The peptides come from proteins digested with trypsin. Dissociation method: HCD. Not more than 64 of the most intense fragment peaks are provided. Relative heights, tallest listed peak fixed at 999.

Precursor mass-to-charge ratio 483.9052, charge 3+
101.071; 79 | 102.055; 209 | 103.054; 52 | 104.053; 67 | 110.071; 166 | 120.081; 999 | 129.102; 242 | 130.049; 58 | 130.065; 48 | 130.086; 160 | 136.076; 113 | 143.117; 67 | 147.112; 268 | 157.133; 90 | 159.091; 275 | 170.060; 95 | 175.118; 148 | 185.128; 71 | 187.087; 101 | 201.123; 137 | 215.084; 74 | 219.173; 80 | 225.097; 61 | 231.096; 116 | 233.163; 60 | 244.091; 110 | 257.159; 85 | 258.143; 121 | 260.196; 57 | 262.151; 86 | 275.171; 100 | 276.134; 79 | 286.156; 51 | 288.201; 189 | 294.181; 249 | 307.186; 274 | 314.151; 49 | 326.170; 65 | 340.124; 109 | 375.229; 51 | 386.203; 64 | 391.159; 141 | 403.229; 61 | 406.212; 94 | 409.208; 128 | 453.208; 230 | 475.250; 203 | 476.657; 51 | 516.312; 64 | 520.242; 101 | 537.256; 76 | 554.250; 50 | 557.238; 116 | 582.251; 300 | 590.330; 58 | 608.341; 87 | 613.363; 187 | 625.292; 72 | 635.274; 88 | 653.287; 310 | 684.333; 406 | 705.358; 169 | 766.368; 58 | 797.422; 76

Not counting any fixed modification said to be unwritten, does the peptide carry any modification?
None to report.

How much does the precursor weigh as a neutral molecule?
The neutral mass is 1448.694 Da, from (m/z − 1.00728) × 3.

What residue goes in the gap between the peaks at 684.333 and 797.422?
Difference 113.089, in line with leucine or isoleucine (L/I) (residue mass 113.084).

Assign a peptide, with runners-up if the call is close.
HSDLEALFQDFK
Reliability: very strong, 99%
Other possibilities: none close

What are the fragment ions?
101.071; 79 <Imm-Q> | 102.055; 209 <Imm-E> | 103.054; 52 <?> | 104.053; 67 <?> | 110.071; 166 <Imm-H> | 120.081; 999 <Imm-F> | 129.102; 242 <y(1)-H2O> | 130.049; 58 <?> | 130.065; 48 <?> | 130.086; 160 <y(1)-NH3> | 136.076; 113 <?> | 143.117; 67 <?> | 147.112; 268 <y(1)> | 157.133; 90 <int. AL-CO> | 159.091; 275 <?> | 170.060; 95 <?> | 175.118; 148 <?> | 185.128; 71 <int. AL> | 187.087; 101 <?> | 201.123; 137 <?> | 215.084; 74 <?> | 219.173; 80 <?> | 225.097; 61 <b(2)> | 231.096; 116 <?> | 233.163; 60 <?> | 244.091; 110 <int. QD> | 257.159; 85 <?> | 258.143; 121 <?> | 260.196; 57 <?> | 262.151; 86 <?> | 275.171; 100 <?> | 276.134; 79 <int. FQ> | 286.156; 51 <?> | 288.201; 189 <?> | 294.181; 249 <y(2)> | 307.186; 274 <?> | 314.151; 49 <?> | 326.170; 65 <?> | 340.124; 109 <b(3)> | 375.229; 51 <?> | 386.203; 64 <?> | 391.159; 141 <int. FQD> | 403.229; 61 <?> | 406.212; 94 <?> | 409.208; 128 <y(3)> | 453.208; 230 <b(4)> | 475.250; 203 <?> | 476.657; 51 <?> | 516.312; 64 <?> | 520.242; 101 <y(4)-NH3> | 537.256; 76 <?> | 554.250; 50 <?> | 557.238; 116 <?> | 582.251; 300 <b(5)> | 590.330; 58 <?> | 608.341; 87 <?> | 613.363; 187 <?> | 625.292; 72 <a(6)> | 635.274; 88 <b(6)-H2O> | 653.287; 310 <b(6)> | 684.333; 406 <y(5)> | 705.358; 169 <?> | 766.368; 58 <b(7)> | 797.422; 76 <y(6)>

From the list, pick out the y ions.
y1, y2, y3, y5 and y6.

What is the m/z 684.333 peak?
The identity of the m/z 684.333 peak is y(5): the last 5 residues (FQDFK), charge 1+.